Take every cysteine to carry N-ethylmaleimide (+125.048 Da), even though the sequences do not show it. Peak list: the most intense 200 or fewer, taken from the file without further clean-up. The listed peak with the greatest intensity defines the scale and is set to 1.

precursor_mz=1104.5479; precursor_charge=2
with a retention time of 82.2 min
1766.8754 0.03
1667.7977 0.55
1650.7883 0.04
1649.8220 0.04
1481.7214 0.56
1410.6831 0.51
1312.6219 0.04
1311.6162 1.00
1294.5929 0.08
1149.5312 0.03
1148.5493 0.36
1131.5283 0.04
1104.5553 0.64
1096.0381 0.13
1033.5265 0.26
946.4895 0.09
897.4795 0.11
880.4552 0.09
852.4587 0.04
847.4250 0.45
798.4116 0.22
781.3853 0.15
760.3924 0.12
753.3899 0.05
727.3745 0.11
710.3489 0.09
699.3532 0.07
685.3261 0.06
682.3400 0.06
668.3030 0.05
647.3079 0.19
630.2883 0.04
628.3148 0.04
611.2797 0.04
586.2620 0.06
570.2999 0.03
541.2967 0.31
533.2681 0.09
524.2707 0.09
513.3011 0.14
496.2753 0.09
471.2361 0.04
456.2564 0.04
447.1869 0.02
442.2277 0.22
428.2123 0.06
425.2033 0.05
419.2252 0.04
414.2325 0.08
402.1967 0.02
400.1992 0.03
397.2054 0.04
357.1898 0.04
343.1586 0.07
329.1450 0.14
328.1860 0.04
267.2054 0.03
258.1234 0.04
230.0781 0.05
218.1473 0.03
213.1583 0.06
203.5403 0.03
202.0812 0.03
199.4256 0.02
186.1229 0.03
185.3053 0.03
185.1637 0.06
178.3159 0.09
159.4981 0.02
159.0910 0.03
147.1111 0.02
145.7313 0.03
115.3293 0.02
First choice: VLDNVWAVYDSVSLNNNSAK
Posterior probability: 99%
Modified residues: none | Formula: C97H150N26O33 | Precursor error: -2.1 ppm | Bond coverage: 17 of 19 | Stretches of unproven order: V1-L2, N17-S18
Identified fragments: y_12 (1311.6162), y_14 (1481.7214), y_15 (1667.7977), y_13 (1410.6831), y_8 (847.4250), y_11 (1148.5493), b_5 (541.2967), y_10 (1033.5265), b_4 (442.2277), b_7 (798.4116), y_6 (647.3079), b_7-NH3 (781.3853), DNV internal (329.1450), a_5 (513.3011), precursor-NH3^2+ (1096.0381), y_7 (760.3924), b_6 (727.3745), b_8 (897.4795), y_9 (946.4895), b_6-NH3 (710.3489), b_8-NH3 (880.4552), b_5-NH3 (524.2707), y_5 (533.2681), a_4 (414.2325), y_12-NH3 (1294.5929), LDN internal (343.1586), b_2 (213.1583), a_2 (185.1637), b_4-NH3 (425.2033), DN internal (230.0781), VWA internal (357.1898), y_4 (419.2252), y_12 isotope (1312.6219), NVWA internal (471.2361), WA internal (258.1234), y_11-NH3 (1131.5283), b_3 (328.1860), y_6-NH3 (630.2883), VWAV internal (456.2564), immonium W (159.0910), NVW internal (400.1992), y_16 (1766.8754), NS internal (202.0812), y_2 (218.1473), y_1 (147.1111), y_4-NH3 (402.1967)

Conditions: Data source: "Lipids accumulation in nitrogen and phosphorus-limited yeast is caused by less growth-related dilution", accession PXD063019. Species in the dataset: Yarrowia lipolytica and Rhodotorula toruloides. Conditions of this sample: strain: IFO0880; material: cells; method: label-free data-dependent acquisition, Orbitrap Fusion Lumos. The protease used was trypsin. Spectra were acquired by HCD fragmentation.